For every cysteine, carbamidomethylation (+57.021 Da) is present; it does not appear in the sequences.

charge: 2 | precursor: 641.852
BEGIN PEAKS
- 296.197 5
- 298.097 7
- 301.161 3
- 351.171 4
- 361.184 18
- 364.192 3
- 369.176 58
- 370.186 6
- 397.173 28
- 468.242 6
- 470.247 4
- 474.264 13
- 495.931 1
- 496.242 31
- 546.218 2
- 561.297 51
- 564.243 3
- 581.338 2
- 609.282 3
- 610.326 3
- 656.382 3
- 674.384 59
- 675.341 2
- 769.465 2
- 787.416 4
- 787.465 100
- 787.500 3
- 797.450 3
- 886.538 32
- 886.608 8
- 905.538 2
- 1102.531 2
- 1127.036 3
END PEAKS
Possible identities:
1. [Gln->pyro-Glu]-QADVVILSIGER	confident
Mods: cyclisation to pyroglutamate on the N-terminus
Formula: C56H95N15O19
Theoretical neutral mass: 1281.6929 Da
Bonds covered: 6 of 11
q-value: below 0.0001
Precursor neutral mass: 1281.689 Da
Order not shown by the fragments: Q1-V4, G10-R12
Fragment matches: 361.184 [y3] | 474.264 [y4] | 561.297 [y5] | 674.384 [y6] | 787.465 [y7] | 886.538 [y8] | 397.173 [b4] | 496.242 [b5] | 656.382 [y6-18] | 769.465 [y7-18] | 369.176 [a4] | 468.242 [a5]

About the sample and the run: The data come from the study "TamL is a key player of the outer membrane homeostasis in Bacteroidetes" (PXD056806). Taxonomy: Flavobacterium johnsoniae. Outer membrane or OMV proteins digested by FASP with trypsin; nanoLC (C18 Aurora 25 cm, 60 min gradient) on timsTOF Pro with DDA-PASEF. The sample: medium: CYE medium. Cleaved with trypsin. Acquisition was done on timsTOF Pro.